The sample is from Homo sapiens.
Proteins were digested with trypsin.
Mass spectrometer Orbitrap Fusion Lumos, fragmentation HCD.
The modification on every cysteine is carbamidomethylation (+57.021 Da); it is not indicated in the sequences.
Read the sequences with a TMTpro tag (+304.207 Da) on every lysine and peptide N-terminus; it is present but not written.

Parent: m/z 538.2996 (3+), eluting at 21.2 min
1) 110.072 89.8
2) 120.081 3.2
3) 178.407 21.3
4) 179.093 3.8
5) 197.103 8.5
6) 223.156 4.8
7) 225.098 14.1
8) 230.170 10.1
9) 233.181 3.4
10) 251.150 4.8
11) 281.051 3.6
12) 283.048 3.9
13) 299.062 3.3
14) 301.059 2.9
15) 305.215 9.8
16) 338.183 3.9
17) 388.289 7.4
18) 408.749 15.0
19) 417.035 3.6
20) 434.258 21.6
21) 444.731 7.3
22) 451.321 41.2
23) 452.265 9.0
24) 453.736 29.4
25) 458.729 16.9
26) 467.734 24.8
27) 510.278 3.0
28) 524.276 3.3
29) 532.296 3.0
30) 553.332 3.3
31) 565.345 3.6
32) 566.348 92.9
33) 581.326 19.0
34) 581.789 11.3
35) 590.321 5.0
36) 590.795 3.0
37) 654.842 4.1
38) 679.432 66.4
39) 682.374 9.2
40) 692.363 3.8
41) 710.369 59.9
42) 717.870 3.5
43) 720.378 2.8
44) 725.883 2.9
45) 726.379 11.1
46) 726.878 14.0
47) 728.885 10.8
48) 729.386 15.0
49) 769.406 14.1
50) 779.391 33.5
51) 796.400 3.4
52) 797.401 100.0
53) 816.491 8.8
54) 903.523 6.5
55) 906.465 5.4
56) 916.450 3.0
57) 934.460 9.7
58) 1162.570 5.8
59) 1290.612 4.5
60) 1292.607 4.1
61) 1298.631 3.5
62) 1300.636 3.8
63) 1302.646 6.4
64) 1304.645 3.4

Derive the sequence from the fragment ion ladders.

From precursor m/z 538.2996 and charge 3+, the neutral mass comes to 1611.877 Da.

Start at 19.018 (water plus a proton) and follow the y series from the C-terminus:
y1 451.321: +432.303 = K(+304.21)
y2 566.348: +115.027 = D
y3 679.432: +113.084 = L/I
y4 816.491: +137.059 = H
y5 903.523: +87.032 = S
Taking the last y ion from MH+ leaves 709.36 = an open gap

b ions in order from the N-terminus, measured from a proton (1.007):
b1 434.258: +433.251 = E with the terminal +304.21
b2 581.326: +147.068 = F
b3 710.369: +129.043 = E
b4 797.401: +87.032 = S
b5 934.460: +137.059 = H
b7 1162.570: +228.110 = perhaps D + L/I, or E + V, or M + P (order unknown)
Beyond the last b ion, up to the whole peptide (MH+, less water): 432.30 = K(+304.21)

The peptide comes out as EFESHLDK, calculated mass 1611.875 Da. The ladders do not distinguish L from I.

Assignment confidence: confident
Peaks accounted for: {"b4": 797.401, "y2": 566.348, "H immonium": 110.072, "y3": 679.432, "b3": 710.369, "y1": 451.321, "b4-H2O": 779.391, "b5^2": 467.734, "b1": 434.258, "b2": 581.326, "b5-H2O^2": 458.729, "y4^2": 408.749, "int SH": 225.098, "a4": 769.406, "b7^2": 581.789, "intact tag": 305.215, "b5": 934.460, "a3": 682.374, "y5^2": 452.265, "y4": 816.491, "int SH-CO": 197.103, "y5": 903.523, "b7": 1162.570, "a5": 906.465, "y7^2": 590.321, "int HL-CO": 223.156, "int HL": 251.150, "int SHL": 338.183, "b3-H2O": 692.363, "a2": 553.332, "b6^2": 524.276, "F immonium": 120.081, "parent-H2O^3": 532.296, "b5-H2O": 916.450}